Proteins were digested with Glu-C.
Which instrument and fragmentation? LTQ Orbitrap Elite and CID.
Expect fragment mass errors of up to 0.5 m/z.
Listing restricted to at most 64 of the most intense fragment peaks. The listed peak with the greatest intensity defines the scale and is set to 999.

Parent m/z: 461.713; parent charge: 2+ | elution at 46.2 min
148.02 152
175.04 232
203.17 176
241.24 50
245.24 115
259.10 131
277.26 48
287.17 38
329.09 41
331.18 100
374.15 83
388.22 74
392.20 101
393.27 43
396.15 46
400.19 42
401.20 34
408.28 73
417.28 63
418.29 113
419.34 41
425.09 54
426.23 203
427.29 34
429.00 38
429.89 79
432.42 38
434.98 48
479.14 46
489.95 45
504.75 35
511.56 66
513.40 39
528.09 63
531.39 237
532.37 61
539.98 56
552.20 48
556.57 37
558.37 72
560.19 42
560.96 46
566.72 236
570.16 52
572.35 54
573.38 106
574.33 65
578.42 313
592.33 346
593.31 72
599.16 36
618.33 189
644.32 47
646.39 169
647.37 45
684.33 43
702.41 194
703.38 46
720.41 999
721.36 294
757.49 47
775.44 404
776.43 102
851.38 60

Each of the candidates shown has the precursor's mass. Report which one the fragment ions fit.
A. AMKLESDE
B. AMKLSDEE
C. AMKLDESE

Answer: B

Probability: 0.98
Peak labels:
y6 720.41
b7 775.44
y5 592.33
y6 iso1 721.36
b5 531.39
a2 175.04
y7^2 or b4-H2O 426.23
y6-H2O 702.41
b2 203.17
b6 646.39
y1 148.02
y2-H2O 259.10
b7 iso1 776.43
y3 392.20
b3 331.18
y3-H2O 374.15
y5 iso1 593.31
b5 iso1 532.37
y7 851.38
y2 277.26
b7-H2O 757.49
y4 479.14
b6 iso1 647.37
b5-H2O 513.40